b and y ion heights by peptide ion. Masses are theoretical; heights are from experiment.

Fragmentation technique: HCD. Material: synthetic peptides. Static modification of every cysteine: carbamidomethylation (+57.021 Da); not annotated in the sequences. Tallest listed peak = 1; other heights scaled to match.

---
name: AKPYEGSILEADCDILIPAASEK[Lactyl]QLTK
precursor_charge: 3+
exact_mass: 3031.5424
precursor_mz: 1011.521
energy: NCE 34
Mz: [147.113, 200.139, 248.160, 361.245, 489.303, 572.814, 589.298, 637.817, 646.320, 689.419, 733.352, 818.462, 846.436, 879.969, 905.494, 959.520, 976.531, 1047.568, 1088.562, 1144.621, 1159.599, 1257.705, 1274.626, 1370.789]
relInt: [0.047, 0.105, 0.048, 0.031, 0.056, 0.148, 0.026, 0.024, 0.028, 0.109, 0.026, 0.040, 0.104, 0.014, 0.112, 0.123, 0.148, 0.123, 0.120, 1.000, 0.082, 0.089, 0.062, 0.046]
annotation: ["y1", "b2", "y2", "y3", "y4", "y10^2+", "b5", "b12^2+", "b6", "y5", "b7", "y6", "b8", "y15^2+", "y7", "b9", "y8", "y9", "b10", "y10", "b11", "y11", "b12", "y12"]

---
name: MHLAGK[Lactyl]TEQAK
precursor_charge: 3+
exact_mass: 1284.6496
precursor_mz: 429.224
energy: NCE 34
Mz: [147.113, 218.150, 269.107, 288.653, 346.208, 382.191, 406.210, 453.228, 475.251, 510.249, 576.299, 710.365, 811.413, 833.436, 904.473]
relInt: [0.267, 0.246, 1.000, 0.013, 0.161, 0.695, 0.026, 0.179, 0.255, 0.116, 0.552, 0.050, 0.017, 0.018, 0.011]
annotation: ["y1", "y2", "b2", "y5^2+", "y3", "b3", "b7^2+", "b4", "y4", "b5", "y5", "b6", "b7", "y7", "y8"]

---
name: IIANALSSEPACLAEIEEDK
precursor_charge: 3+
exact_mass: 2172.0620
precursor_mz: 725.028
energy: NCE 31
Mz: [147.113, 227.175, 262.140, 298.213, 417.198, 483.293, 520.225, 633.309, 637.800, 683.409, 762.352, 770.441, 833.389, 845.896, 899.483, 938.436, 946.473, 1106.503, 1177.541, 1274.593, 1490.668]
relInt: [0.922, 0.802, 0.425, 0.203, 0.134, 0.316, 0.396, 0.633, 0.348, 0.055, 0.025, 0.073, 1.000, 0.113, 0.142, 0.208, 0.388, 0.135, 0.229, 0.304, 0.048]
annotation: ["y1", "b2", "y2", "b3", "y7^2+", "b5", "y4", "y5", "y11^2+", "b7", "y6", "b8", "y7", "y15^2+", "b9", "y17^2+", "y8", "y9", "y10", "y11", "y13"]

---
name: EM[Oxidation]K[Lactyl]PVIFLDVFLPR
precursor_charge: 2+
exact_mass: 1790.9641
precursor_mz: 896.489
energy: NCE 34
Mz: [175.119, 272.172, 277.085, 385.256, 477.201, 532.324, 631.393, 746.420, 859.504, 1006.572, 1119.656, 1218.724, 1315.777, 1515.893]
relInt: [0.192, 0.236, 0.111, 0.076, 0.096, 0.103, 0.381, 0.146, 0.167, 0.447, 0.286, 0.110, 1.000, 0.079]
annotation: ["y1", "y2", "b2", "y3", "b3", "y4", "y5", "y6", "y7", "y8", "y9", "y10", "y11", "y12"]

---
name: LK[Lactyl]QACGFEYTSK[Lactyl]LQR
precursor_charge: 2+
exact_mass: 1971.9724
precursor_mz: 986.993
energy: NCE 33
Mz: [175.119, 303.178, 314.207, 416.262, 442.266, 513.303, 616.378, 622.320, 703.410, 804.457, 967.521, 1096.563, 1243.632, 1300.653]
relInt: [0.269, 0.147, 1.000, 0.172, 0.468, 0.091, 0.072, 0.082, 0.289, 0.369, 0.474, 0.472, 0.291, 0.861]
annotation: ["y1", "y2", "b2", "y3", "b3", "b4", "y4", "y9^2+", "y5", "y6", "y7", "y8", "y9", "y10"]

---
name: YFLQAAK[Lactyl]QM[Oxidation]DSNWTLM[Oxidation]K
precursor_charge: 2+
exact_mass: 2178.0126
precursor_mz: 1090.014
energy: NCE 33
Mz: [147.113, 294.148, 311.139, 407.232, 424.223, 508.280, 552.282, 694.356, 694.359, 836.377]
relInt: [0.126, 0.433, 1.000, 0.169, 0.320, 0.277, 0.224, 0.172, 0.172, 0.188]
annotation: ["y1", "y2", "b2", "y3", "b3", "y4", "b4", "b6", "y5", "b13^2+"]

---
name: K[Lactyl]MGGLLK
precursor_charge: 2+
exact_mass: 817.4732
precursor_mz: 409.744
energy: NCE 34
Mz: [147.113, 260.197, 332.164, 373.281, 389.185, 430.302, 446.207, 487.324, 559.291, 618.364]
relInt: [0.953, 0.700, 0.088, 0.087, 0.113, 0.110, 0.234, 1.000, 0.056, 0.924]
annotation: ["y1", "y2", "b2", "y3", "b3", "y4", "b4", "y5", "b5", "y6"]

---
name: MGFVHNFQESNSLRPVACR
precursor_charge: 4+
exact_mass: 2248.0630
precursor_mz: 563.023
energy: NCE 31
Mz: [175.119, 189.069, 253.131, 335.150, 336.138, 343.658, 358.194, 406.187, 430.219, 435.206, 479.766, 481.221, 536.788, 545.742, 580.304, 582.279, 602.308, 605.629, 638.651, 638.981, 644.825, 646.280, 686.308, 687.674, 706.681, 708.854, 746.338, 782.388, 824.388, 833.376, 839.410, 907.939, 922.449, 957.474, 957.968, 958.525, 961.435, 1159.600]
relInt: [0.225, 0.146, 0.087, 0.035, 0.090, 0.041, 0.048, 0.027, 0.007, 0.073, 0.073, 0.032, 0.242, 0.018, 0.596, 0.010, 0.124, 0.900, 0.143, 0.304, 0.515, 0.044, 0.093, 0.098, 1.000, 0.415, 0.010, 0.415, 0.009, 0.068, 0.793, 0.465, 0.019, 0.103, 0.024, 0.004, 0.025, 0.010]
annotation: ["y1", "b2", "y4^2+", "y2", "b3", "b6^2+", "y9^3+", "y3", "y11^3+", "b4", "y8^2+", "b8^2+", "y9^2+", "b9^2+", "y10^2+", "b15^3+", "y5", "y15^3+", "y16^3+", "b17^3+", "y11^2+", "b11^2+", "b6", "y17^3+", "y18^3+", "y12^2+", "b13^2+", "y13^2+", "b14^2+", "b7", "y14^2+", "y15^2+", "b16^2+", "y16^2+", "b17^2+", "y8", "b8", "y10"]

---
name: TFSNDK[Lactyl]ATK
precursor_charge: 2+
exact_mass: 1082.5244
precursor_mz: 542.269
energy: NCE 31
Mz: [147.113, 248.160, 249.123, 260.160, 317.674, 319.198, 336.155, 374.695, 383.174, 450.198, 491.746, 519.314, 565.225, 634.341, 748.384, 765.341, 835.416, 937.426, 982.484]
relInt: [0.596, 0.091, 0.264, 0.002, 0.001, 0.090, 0.037, 0.001, 0.012, 0.001, 0.019, 0.120, 0.013, 0.076, 0.154, 0.005, 1.000, 0.012, 0.060]
annotation: ["y1", "y2", "b2", "y4^2+", "y5^2+", "y3", "b3", "y6^2+", "b6^2+", "b4", "y8^2+", "y4", "b5", "y5", "y6", "b6", "y7", "b8", "y8"]

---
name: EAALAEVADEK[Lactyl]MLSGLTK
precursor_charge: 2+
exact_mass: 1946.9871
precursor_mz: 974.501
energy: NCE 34
Mz: [147.113, 201.087, 248.160, 272.124, 385.208, 418.266, 456.245, 505.298, 585.288, 618.382, 749.423, 949.539, 1078.581, 1193.608, 1264.645, 1563.793]
relInt: [0.318, 0.621, 0.248, 1.000, 0.236, 0.286, 0.177, 0.352, 0.153, 0.312, 0.169, 0.128, 0.106, 0.262, 0.314, 0.094]
annotation: ["y1", "b2", "y2", "b3", "b4", "y4", "b5", "y5", "b6", "y6", "y7", "y8", "y9", "y10", "y11", "y14"]

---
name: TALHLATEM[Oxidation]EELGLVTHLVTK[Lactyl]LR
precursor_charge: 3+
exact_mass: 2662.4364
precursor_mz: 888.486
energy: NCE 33
Mz: [173.092, 175.119, 288.203, 423.235, 469.793, 520.317, 536.319, 557.266, 589.367, 607.356, 621.787, 688.435, 706.840, 711.446, 801.519, 914.006, 938.578, 1029.051, 1039.626, 1064.570, 1121.112, 1138.694, 1242.567, 1308.800, 1355.651, 1412.673, 1550.927]
relInt: [0.222, 0.810, 0.207, 0.498, 0.249, 0.314, 0.440, 0.127, 0.272, 0.190, 0.134, 0.694, 0.122, 0.115, 0.626, 0.457, 0.623, 0.238, 1.000, 0.435, 0.234, 0.619, 0.189, 0.665, 0.150, 0.171, 0.126]
annotation: ["b2", "y1", "y2", "b4", "y7^2+", "y8^2+", "b5", "b10^2+", "y4", "b6", "b11^2+", "y5", "b13^2+", "y12^2+", "y6", "y15^2+", "y7", "y17^2+", "y8", "y18^2+", "y19^2+", "y9", "b11", "y11", "b12", "b13", "y13"]